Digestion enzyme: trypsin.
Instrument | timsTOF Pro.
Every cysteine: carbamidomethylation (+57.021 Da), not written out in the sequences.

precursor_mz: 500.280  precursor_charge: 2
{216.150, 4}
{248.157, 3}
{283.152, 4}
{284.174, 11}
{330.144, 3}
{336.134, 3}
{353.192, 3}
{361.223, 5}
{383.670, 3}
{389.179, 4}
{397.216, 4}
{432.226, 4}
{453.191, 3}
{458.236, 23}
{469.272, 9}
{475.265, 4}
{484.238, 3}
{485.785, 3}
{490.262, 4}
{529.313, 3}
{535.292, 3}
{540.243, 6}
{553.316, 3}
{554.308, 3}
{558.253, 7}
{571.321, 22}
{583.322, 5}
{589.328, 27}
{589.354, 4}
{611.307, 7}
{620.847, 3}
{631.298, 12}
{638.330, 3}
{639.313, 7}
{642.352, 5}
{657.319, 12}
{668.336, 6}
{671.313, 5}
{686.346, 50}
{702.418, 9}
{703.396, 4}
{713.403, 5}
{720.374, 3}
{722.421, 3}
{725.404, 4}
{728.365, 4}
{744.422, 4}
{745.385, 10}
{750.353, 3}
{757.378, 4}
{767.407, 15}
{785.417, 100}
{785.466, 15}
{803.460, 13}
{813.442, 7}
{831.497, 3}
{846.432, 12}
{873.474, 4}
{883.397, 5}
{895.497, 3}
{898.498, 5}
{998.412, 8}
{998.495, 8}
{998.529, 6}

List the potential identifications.
#1 TIVDISSHK [very strong, 99%]

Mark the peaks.
y2: 284.17
y3-H2O: 353.19
y4: 458.24
y5-H2O: 553.32
y5: 571.32
y6-H2O: 668.34
y6: 686.35
y7-H2O: 767.41
y7: 785.42
y8: 898.50

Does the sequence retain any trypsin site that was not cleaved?
None were missed.

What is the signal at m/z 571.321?
At m/z 571.321: y5, corresponding to the last 5 residues (ISSHK), charge 1+.

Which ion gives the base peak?
The m/z 785.417 peak is y7, meaning the last 7 residues (VDISSHK), charge 1+.